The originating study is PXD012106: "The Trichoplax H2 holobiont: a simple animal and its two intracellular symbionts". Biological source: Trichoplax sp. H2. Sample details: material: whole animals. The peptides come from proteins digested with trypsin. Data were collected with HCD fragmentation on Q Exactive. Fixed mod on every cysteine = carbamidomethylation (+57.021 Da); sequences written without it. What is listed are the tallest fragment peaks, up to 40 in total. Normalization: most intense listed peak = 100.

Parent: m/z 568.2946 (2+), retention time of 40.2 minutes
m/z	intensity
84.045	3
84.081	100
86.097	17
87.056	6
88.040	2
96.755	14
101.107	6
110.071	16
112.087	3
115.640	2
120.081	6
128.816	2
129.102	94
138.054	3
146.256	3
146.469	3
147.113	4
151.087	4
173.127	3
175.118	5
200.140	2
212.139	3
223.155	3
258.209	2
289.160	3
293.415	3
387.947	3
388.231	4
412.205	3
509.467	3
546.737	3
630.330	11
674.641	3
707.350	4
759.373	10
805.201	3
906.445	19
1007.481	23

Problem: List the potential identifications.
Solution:
* KTFENQVNR (99%)

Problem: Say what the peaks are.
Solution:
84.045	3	imm E-H2O
84.081	100	imm K-NH3
86.097	17	?
87.056	6	imm N
88.040	2	?
96.755	14	?
101.107	6	a1
110.071	16	?
112.087	3	imm R-NH3
115.640	2	?
120.081	6	imm F
128.816	2	?
129.102	94	?
138.054	3	?
146.256	3	?
146.469	3	?
147.113	4	?
151.087	4	?
173.127	3	?
175.118	5	y1
200.140	2	?
212.139	3	b2-H2O
223.155	3	?
258.209	2	?
289.160	3	y2
293.415	3	?
387.947	3	?
388.231	4	y3
412.205	3	?
509.467	3	?
546.737	3	?
630.330	11	y5
674.641	3	?
707.350	4	?
759.373	10	y6
805.201	3	?
906.445	19	y7
1007.481	23	y8

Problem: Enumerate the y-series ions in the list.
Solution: y1, y2, y3, y5, y6, y7 and y8.

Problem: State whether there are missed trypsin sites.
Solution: 1; cleavage was missed after K1.

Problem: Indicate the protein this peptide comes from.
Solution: DNA-directed RNA polymerase subunit (TRIADDRAFT_49721, B3RM26, Trichoplax adhaerens), residues 723 to 731; number of other genes with the same peptide: 1.

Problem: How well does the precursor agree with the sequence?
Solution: Since the calculated m/z is 568.2964, the error works out to -3.1 ppm.